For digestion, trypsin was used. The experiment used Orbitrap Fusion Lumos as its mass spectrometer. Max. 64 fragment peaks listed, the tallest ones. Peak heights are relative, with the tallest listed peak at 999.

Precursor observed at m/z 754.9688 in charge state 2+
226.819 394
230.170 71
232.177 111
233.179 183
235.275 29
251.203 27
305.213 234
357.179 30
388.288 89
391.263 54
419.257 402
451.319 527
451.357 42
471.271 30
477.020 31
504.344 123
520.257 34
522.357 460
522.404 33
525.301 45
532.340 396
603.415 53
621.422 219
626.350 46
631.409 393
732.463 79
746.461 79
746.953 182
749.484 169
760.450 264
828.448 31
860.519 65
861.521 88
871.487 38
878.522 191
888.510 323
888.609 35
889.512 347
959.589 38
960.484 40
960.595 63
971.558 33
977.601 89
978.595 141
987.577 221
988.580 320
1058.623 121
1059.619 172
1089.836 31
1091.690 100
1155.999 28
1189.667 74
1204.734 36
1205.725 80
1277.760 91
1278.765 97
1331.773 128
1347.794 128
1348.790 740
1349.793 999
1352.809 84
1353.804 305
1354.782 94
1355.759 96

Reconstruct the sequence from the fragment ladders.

Precursor: m/z 754.9688; charge: 2+; neutral mass: 1507.923 Da.

Series: y; read from: C-terminus; start: water plus a proton (19.018):
y1 451.319: +432.301 = K(+304.21)
y2 522.357: +71.038 = A
y3 621.422: +99.065 = V
y4 749.484: +128.062 = Q
y5 878.522: +129.038 = perhaps E
y6 977.601: +99.079 = V
Subtract the last y ion from the whole peptide (MH+): 531.33 = a mass that would fit A + R, or L/I + N, or Q + V, after taking off the terminal +304.21

From a start of one proton (1.007), the b ions read from the N-terminal end:
b1 419.257: +418.250 = N with the terminal +304.21
b2 532.340: +113.083 = L/I
b3 631.409: +99.069 = V
b4 760.450: +129.041 = perhaps E
b5 888.510: +128.060 = Q
b6 987.577: +99.067 = V
b7 1058.623: +71.046 = A
Whole peptide (MH+, less water) minus the last b ion: 432.30 = K(+304.21)

What the steps support is [+304.2071]-NLV[129.041 Da]QVAK[+304.2071]; they leave the rest open. Any L could be I.

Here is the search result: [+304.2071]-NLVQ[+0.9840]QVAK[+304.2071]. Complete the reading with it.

The gap of 129.041 is Q[+0.9840], calculated 129.043.
Peptide mass: 1507.922 Da (calculated).

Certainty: 0.99
Annotated peaks:
451.319,y1
522.357,y2
419.257,b1
532.340,b2
631.409,b3
889.512,b5 iso1
888.510,b5
760.450,b4
305.213,cleaved tag
987.577,b6
621.422,y3
878.522,y5
749.484,y4
504.344,a2
1058.623,b7
977.601,y6
746.461,prec-17^2
732.463,y4-17
860.519,a5
391.263,a1
603.415,a3
959.589,a6
871.487,b5-17
357.179,int(VQ[+0.9840]Q)